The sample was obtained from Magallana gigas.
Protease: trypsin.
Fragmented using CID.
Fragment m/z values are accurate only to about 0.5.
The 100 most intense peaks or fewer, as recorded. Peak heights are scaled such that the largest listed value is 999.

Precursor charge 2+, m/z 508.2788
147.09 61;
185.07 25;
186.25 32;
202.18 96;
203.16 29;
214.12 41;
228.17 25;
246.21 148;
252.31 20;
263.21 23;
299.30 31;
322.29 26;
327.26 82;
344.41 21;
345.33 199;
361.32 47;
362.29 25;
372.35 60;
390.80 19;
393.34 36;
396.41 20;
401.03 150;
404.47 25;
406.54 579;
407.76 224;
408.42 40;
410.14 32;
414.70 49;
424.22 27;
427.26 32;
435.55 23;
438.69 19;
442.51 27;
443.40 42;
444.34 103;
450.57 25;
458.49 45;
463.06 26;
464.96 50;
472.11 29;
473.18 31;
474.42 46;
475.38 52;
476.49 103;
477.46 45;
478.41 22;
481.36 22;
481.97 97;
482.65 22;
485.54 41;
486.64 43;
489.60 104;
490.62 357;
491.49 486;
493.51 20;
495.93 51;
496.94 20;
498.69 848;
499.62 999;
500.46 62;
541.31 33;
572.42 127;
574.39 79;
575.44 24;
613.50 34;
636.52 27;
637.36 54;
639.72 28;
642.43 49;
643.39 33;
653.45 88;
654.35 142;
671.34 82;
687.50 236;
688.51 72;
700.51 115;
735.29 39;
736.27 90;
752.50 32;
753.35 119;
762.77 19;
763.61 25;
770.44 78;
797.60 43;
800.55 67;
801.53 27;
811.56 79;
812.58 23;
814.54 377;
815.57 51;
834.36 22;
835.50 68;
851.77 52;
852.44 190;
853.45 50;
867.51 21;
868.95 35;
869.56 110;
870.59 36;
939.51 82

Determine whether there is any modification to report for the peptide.
No.

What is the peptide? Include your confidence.
SNNQNIVVK - 0.99

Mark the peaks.
- 147.09: y1
- 246.21: y2
- 345.33: y3
- 458.49: y4
- 572.42: y5
- 700.51: y6
- 814.54: y7
- 202.18: b2
- 444.34: b4
- 671.34: b6
- 770.44: b7
- 869.56: b8
- 327.26: y3-H2O
- 185.07: b2-NH3
- 427.26: b4-NH3
- 541.31: b5-NH3
- 653.45: b6-H2O
- 654.35: b6-NH3
- 752.50: b7-H2O
- 753.35: b7-NH3
- 852.44: b8-NH3
- 499.62: p-H2O++
- 815.57: y7 13C
- 853.45: b8-NH3 13C
- 870.59: b8 13C